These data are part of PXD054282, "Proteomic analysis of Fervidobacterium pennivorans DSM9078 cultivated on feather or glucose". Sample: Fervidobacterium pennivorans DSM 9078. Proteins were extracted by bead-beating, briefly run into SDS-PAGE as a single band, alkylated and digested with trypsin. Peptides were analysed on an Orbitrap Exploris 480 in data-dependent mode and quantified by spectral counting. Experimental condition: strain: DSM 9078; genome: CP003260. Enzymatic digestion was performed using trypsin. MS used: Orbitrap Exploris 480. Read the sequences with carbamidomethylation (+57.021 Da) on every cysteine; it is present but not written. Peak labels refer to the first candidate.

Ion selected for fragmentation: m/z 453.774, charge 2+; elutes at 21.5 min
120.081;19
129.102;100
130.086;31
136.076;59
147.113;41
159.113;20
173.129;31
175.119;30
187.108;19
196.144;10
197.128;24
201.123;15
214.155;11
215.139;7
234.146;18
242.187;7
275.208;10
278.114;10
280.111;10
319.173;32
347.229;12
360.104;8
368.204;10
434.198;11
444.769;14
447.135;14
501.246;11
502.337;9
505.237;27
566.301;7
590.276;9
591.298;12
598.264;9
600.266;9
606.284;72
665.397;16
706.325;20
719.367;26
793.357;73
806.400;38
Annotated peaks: 147.113 = y1 +K, 275.208 = y2 +K, 502.337 = y4 +NL, 665.397 = y5 +Y, 129.102 = y1-H2O, 130.086 = y1-NH3, 501.246 = b4-H2O, 214.155 = a2, 444.769 = parent-H2O++, 136.076 = Y immonium
Sequences that fit:
- QLYNLKK: confident
Calculated monoisotopic mass: 905.5335 Da
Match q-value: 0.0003
Protein: ADP-heptose:LPS heptosyltransferase (Ferpe_1861, H9UEG8)
Protein's organism: Fervidobacterium pennivorans
Measured neutral mass: 905.533 Da
Probably co-isolated: VSITADSGR [z=2] - 175.119 = y1, 187.108 = b2, 319.173 = y3, 434.198 = y4, 505.237 = y5, 606.284 = y6, 719.367 = y7, 806.400 = y8